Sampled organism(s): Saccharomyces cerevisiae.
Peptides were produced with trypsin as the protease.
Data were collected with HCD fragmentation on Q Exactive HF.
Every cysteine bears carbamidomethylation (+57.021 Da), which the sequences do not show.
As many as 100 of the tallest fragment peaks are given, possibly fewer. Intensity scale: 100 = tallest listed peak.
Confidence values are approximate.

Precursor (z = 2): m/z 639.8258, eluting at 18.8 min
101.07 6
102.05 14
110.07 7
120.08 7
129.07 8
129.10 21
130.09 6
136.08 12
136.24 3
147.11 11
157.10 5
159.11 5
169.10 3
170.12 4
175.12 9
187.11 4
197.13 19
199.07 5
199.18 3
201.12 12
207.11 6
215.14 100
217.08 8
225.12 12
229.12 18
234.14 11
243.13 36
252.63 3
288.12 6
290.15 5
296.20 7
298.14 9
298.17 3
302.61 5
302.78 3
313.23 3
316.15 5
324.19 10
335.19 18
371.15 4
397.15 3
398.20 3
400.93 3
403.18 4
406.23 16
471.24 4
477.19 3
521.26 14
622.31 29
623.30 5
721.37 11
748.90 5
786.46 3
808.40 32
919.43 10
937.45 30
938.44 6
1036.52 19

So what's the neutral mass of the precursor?
The m/z less the proton mass (1.00728), all multiplied by 2, is 1277.637 Da.

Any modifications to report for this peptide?
Negative.

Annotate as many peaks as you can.
- y1, 147.11
- y2, 234.14
- y3, 335.19
- y4, 406.23
- y5, 521.26
- y6, 622.31
- y7, 721.37
- y8, 808.40
- y9, 937.45
- y10, 1036.52
- b2, 243.13
- b4, 471.24
- y1-H2O, 129.10
- y1-NH3, 130.09
- y9-H2O, 919.43
- b2-H2O, 225.12
- b3-H2O, 324.19
- a1, 102.05
- a2, 215.14
- SV-CO internal, 159.11
- SV-H2O internal, 169.10
- SV internal, 187.11
- ES-H2O internal, 199.07
- VT internal, 201.12
- ES internal, 217.08
- VE internal, 229.12
- TDA internal, 288.12
- VES-H2O internal, 298.14
- VES internal, 316.15
- SVTD internal, 403.18

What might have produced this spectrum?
{"EIVESVTDATSK": "99%"}

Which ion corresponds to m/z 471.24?
The signal at m/z 471.24 is annotated b4: the first 4 residues (EIVE), charge 1+.

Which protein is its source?
Phosphatidate cytidylyltransferase (CDS1, P38221), residues 15 to 26.

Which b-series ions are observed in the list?
b2 and b4.

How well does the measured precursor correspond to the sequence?
Using the theoretical m/z of 639.8248, one obtains an error of +1.5 ppm.